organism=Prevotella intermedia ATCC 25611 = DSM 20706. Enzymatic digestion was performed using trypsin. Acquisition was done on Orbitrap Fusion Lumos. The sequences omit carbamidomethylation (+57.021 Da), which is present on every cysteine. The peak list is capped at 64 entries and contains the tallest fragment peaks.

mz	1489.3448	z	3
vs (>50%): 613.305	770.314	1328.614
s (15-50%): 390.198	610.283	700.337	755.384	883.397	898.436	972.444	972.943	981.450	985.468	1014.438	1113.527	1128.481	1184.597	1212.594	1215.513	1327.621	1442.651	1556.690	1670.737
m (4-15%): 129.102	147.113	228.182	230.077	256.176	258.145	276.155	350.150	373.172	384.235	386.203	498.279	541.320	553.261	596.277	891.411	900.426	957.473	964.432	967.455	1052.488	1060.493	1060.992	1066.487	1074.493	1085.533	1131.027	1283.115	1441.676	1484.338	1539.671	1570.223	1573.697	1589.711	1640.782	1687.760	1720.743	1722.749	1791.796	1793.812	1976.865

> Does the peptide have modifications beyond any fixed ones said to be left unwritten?
No, none to report.

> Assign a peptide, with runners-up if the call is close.
RVGANDSPTSQVDNDNKYWITQGQAMFNLSNMLCGYNEK
How sure: 99%
Other candidates: none

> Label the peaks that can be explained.
147.113 [y1], 276.155 [y2], 390.198 [y3], 553.261 [y4], 610.283 [y5], 770.314 [y6], 883.397 [y7], 1014.438 [y8], 1128.481 [y9], 1215.513 [y10], 1442.651 [y12], 1589.711 [y13], 1720.743 [y14], 1791.796 [y15], 1976.865 [y17], 256.176 [b2], 384.235 [b4], 498.279 [b5], 613.305 [b6], 700.337 [b7], 898.436 [b9], 985.468 [b10], 1113.527 [b11], 1212.594 [b12], 1327.621 [b13], 1441.676 [b14], 1556.690 [b15], 1670.737 [b16], 981.450 [b18++], 1074.493 [b19++], 1131.027 [b20++], 129.102 [y1-H2O], 258.145 [y2-H2O], 373.172 [y3-NH3], 596.277 [b6-NH3], 967.455 [b10-H2O], 1539.671 [b15-NH3], 891.411 [b17-NH3++], 972.444 [b18-H2O++], 972.943 [b18-NH3++], 228.182 [a2], 957.473 [a10], 1085.533 [a11], 1184.597 [a12], 230.077 [internal-ND], 350.150 [internal-YW], 1328.614 [b13 iso1]

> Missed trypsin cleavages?
2 skipped, after R1 and K17.

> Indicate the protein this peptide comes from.
Cell envelope biogenesis protein OmpA (CLI71_03595, A0A2A6EGI4), residues 94 to 132.